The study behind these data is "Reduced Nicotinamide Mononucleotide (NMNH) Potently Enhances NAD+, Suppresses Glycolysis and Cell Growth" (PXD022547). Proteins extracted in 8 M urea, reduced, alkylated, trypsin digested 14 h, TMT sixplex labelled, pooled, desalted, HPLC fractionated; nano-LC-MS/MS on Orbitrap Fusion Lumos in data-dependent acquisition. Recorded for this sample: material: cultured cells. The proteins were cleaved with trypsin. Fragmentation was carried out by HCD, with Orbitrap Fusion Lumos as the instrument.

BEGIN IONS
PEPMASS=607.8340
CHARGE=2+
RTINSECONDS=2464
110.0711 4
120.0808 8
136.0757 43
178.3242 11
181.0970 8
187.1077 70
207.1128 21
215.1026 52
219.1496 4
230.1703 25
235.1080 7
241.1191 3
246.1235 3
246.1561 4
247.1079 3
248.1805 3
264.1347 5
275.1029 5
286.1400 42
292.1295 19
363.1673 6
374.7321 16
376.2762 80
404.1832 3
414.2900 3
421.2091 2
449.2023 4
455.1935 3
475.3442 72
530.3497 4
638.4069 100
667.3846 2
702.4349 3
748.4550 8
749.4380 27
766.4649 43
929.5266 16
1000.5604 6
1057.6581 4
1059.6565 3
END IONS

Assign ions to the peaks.
376.2762 = y1 +K[TMT6plex], 475.3442 = y2 +V, 638.4069 = y3 +Y, 766.4649 = y4 +Q, 929.5266 = y5 +Y, 1000.5604 = y6 +A, 215.1026 = b2 +DV, 286.1400 = b3 +A, 449.2023 = b4 +Y, 748.4550 = y4-H2O, 749.4380 = y4-NH3, 187.1077 = a2, 421.2091 = a4, 207.1128 = int(AY-CO), 235.1080 = int(AY), 264.1347 = int(YQ-CO), 292.1295 = int(YQ), 363.1673 = int(AYQ), 455.1935 = int(YQY), 136.0757 = Imm-Y, 230.1703 = cleaved tag

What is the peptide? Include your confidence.
DVAYQYVK[TMT6plex], near certain, 99%

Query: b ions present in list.
b2, b3 and b4.